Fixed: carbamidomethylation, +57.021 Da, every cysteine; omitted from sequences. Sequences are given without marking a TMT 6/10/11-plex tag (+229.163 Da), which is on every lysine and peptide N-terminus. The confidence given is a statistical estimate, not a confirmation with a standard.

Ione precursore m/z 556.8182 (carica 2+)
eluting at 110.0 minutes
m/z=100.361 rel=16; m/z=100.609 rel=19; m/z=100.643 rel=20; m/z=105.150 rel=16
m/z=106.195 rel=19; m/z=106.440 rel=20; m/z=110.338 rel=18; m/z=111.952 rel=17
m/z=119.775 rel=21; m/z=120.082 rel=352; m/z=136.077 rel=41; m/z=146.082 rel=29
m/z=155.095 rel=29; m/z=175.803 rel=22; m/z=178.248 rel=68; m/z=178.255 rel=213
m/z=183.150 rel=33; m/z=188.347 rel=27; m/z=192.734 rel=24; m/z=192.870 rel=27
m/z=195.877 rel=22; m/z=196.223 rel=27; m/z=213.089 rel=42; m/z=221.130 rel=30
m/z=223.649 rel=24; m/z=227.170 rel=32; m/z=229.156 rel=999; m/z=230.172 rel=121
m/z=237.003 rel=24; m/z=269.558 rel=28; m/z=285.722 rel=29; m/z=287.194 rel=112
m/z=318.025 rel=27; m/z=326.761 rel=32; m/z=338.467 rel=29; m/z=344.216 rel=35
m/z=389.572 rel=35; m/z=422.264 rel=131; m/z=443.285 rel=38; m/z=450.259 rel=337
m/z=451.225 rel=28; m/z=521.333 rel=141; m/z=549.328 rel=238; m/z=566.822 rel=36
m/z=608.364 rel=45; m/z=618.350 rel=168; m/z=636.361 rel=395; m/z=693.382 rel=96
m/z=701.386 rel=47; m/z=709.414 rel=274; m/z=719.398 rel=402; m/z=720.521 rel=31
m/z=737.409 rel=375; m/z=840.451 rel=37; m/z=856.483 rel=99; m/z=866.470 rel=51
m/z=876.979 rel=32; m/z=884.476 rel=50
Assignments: 229.156 (y2) | 287.194 (b1) | 450.259 (b2) | 549.328 (b3) | 636.361 (b4) | 737.409 (b5) | 884.476 (b6) | 618.350 (b4-H2O) | 719.398 (b5-H2O) | 866.470 (b6-H2O) | 422.264 (a2) | 521.333 (a3) | 608.364 (a4) | 709.414 (a5) | 856.483 (a6) | 451.225 (YVST internal) | 120.082 (imm F) | 136.077 (imm Y) | 230.172 (intact tag)
Sequence: GYVSTFPL
Probability correct: 0.98
Precursor mass error: +9.2 ppm | Intensity explained: 76% | Protein match: Uncharacterized protein (Dhaf_0992, B8FYG5) | Measured neutral mass: 1111.622 Da | Cleavage: one end was not made by the enzyme

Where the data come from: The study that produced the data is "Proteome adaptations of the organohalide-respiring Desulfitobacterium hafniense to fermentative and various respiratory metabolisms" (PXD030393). Source organism: Desulfitobacterium hafniense DCB-2. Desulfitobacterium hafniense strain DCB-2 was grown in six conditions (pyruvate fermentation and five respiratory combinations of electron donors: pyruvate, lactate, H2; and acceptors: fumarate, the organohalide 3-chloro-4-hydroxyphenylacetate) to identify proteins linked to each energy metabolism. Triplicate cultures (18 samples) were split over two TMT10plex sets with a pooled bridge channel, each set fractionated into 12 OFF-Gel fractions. Conditions of this sample: strain: DCB-2; material: cells; extract: OFF-Gel peptide fraction; fraction: 04. Protease: trypsin. These are HCD spectra acquired on Orbitrap Fusion Lumos.